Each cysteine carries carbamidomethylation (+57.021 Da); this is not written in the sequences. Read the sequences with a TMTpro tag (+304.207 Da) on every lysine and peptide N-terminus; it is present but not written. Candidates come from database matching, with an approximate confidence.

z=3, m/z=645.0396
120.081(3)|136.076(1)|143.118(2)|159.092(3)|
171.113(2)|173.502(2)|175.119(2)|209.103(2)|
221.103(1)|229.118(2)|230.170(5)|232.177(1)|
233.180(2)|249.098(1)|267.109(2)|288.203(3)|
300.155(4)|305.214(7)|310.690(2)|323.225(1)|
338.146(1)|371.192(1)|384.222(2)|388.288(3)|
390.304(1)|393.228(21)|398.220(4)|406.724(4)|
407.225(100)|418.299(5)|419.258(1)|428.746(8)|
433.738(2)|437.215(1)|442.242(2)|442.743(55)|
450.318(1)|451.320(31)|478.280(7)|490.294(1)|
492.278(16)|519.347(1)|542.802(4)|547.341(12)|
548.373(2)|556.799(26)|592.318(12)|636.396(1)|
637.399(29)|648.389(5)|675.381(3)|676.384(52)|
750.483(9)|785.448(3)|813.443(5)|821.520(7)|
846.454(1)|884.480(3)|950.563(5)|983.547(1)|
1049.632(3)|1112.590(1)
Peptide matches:
- LEEHAVEALWK (high)
Elemental formula: C77[13C]14H143N17[15N]4O24
Theoretical neutral mass: 1932.0966 Da
Error: +0.2 ppm
Intensity explained: 83%
Cleavages seen: 10 of 10
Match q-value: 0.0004
Protein match: Tuberin (Tsc2, P49816)
Position in protein: 73-83
Observed mass: 1932.097 Da
Assignments:
- int AV-CO, 143.12
- immonium W, 159.09
- int AV, 171.11
- int HA, 209.10
- int VE, 229.12
- int EH-H2O, 249.10
- int EH, 267.11
- int AVE, 300.16
- whole tag, 305.21
- y2-NH3++, 310.69
- int EHA, 338.15
- int AVEA, 371.19
- a1, 390.30
- b4-H2O++, 398.22
- b4++, 407.23
- b1, 418.30
- b5-H2O++, 433.74
- int EHAV, 437.22
- b5++, 442.74
- y1, 451.32
- b6++, 492.28
- a2, 519.35
- b2, 547.34
- b7++, 556.80
- b8++, 592.32
- y2, 637.40
- a3, 648.39
- b3, 676.38
- y3, 750.48
- a4, 785.45
- b4, 813.44
- y4, 821.52
- b5, 884.48
- y5, 950.56
- b6, 983.55
- y6, 1049.63
- b7, 1112.59

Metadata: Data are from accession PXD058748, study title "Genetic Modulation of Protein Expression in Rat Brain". Derived from Rattus norvegicus. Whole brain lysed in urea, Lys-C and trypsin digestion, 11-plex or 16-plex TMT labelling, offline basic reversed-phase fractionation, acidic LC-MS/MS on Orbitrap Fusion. Sample details: material: whole brain. The digestion used trypsin. Precursors were fragmented using HCD; instrument: Orbitrap Fusion.